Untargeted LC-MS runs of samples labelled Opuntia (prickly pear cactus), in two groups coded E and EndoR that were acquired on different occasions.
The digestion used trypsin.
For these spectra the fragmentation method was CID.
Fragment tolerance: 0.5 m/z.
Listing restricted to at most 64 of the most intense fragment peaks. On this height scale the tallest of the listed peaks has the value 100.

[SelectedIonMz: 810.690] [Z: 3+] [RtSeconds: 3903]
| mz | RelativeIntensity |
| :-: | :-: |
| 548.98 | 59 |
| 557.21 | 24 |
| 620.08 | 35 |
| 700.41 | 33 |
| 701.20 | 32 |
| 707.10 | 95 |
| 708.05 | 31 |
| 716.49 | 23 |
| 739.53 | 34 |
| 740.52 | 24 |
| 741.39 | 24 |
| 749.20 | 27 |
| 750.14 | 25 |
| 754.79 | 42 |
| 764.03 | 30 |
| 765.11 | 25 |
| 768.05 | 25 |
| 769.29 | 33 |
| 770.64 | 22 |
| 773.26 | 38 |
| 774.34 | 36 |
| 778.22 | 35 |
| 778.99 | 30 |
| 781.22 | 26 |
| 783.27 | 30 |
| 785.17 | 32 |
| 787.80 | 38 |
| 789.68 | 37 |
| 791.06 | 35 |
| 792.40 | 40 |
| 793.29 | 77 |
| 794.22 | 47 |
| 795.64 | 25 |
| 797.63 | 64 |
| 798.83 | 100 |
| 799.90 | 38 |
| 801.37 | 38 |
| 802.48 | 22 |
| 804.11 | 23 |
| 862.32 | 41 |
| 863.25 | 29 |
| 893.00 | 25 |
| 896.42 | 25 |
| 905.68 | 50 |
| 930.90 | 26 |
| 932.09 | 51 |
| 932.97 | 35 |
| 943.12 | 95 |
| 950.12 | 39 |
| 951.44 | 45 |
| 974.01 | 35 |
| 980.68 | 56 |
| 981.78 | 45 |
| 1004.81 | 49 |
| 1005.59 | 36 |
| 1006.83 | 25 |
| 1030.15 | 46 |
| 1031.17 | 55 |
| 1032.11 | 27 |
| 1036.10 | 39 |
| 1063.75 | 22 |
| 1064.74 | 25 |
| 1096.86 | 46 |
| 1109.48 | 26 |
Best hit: VVDSPC[+57.0215]C[+57.0215]LVTGEYGWSANMER
Conf.: 90%
Modifications: carbamidomethylation on C6 and carbamidomethylation on C7
Calculated monoisotopic mass: 2429.0450 Da
Cleavages seen: 7 of 20
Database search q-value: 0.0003
Precursor neutral mass: 2429.048 Da
Residues whose order the peaks leave open: V1-V9, T10-Y13, N18-M19, E20-R21
Peak annotations:
- y4, 548.98
- y9^2+ or b10-H2O^2+, 557.21
- y5, 620.08
- y6, 707.10
- y6 iso1, 708.05
- b14^2+, 769.29
- b15^2+, 862.32
- y7, 893.00
- b16^2+, 905.68
- y8, 950.12
- b9, 1030.15
- b19^2+, 1063.75